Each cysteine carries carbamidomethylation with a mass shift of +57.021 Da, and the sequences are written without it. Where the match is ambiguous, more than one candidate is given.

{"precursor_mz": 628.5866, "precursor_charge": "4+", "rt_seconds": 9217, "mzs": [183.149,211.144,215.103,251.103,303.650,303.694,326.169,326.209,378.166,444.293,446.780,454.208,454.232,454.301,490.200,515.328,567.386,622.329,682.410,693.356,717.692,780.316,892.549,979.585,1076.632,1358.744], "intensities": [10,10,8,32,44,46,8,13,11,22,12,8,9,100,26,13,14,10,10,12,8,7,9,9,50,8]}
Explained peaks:
  454.301 y4
  567.386 y5 +I
  682.410 y6 +D
  892.549 y8 +PL
  446.780 y8++
  979.585 y9 +S
  1076.632 y10 +P
  183.149 internal LP-CO
  211.144 internal LP
  215.103 internal VD
  326.169 internal PLD
  378.166 internal VDY
Match: GVQMMLDAVVDYLPSPLDIPPIK (90%)
Chemical formula: C115H187N25O33S2
Calculated monoisotopic mass: 2510.3165 Da
Precursor error: +0.3 ppm
Intensity explained: 50%
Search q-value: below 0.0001
Taxon: Streptococcus mutans

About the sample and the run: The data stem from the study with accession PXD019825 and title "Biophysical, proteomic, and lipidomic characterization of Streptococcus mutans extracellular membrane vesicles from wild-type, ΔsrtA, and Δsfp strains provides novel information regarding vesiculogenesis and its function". Species: Streptococcus mutans serotype C. The sample: material: cytoplasmic membrane; medium: Terleckyj defined medium; genotype: wild type. Proteolytic enzyme: trypsin. The instrument was Q Exactive HF.